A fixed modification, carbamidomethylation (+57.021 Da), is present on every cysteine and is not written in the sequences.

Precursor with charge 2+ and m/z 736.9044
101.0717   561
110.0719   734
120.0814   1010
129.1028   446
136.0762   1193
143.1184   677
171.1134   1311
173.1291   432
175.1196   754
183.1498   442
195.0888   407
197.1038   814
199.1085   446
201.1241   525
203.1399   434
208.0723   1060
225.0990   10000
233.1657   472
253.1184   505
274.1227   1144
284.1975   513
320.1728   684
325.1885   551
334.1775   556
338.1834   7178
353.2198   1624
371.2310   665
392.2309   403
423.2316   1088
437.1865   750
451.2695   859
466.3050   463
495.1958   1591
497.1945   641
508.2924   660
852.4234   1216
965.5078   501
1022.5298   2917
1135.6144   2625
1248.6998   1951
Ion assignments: 110.0719 imm H, 120.0814 imm F, 143.1184 internal LG-CO, 171.1134 internal LG, 173.1291 internal VT-CO, 175.1196 y1, 197.1038 a2, 201.1241 internal VT, 225.0990 b2, 284.1975 internal LLG, 320.1728 b3-H2O, 338.1834 b3, 423.2316 y3, 451.2695 b4, 508.2924 b5, 852.4234 y7, 965.5078 y8, 1022.5298 y9, 1135.6144 y10, 1248.6998 y11
Shortlist:
* SHLLGINVTDFTR - 99%
Precursor error: +10.8 ppm
Explained intensity: 72%
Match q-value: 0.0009
Organism: Homo sapiens
Precursor neutral mass: 1471.794 Da
Termini: one end was not made by the enzyme

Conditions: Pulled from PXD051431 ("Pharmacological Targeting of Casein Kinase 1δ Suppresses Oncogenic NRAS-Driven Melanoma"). The biological source of the sample is Homo sapiens. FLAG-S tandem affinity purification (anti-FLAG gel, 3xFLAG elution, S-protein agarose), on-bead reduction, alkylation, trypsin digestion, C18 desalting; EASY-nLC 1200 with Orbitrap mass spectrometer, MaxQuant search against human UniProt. Conditions of this sample: strain: SK-MEL-103; material: cells; treatment: bait: FLAG-S-NRAS Q61R; extract: tandem affinity purification (anti-FLAG then S-protein). Proteins were proteolysed with trypsin. Fragmentation by HCD; spectra measured on Q Exactive.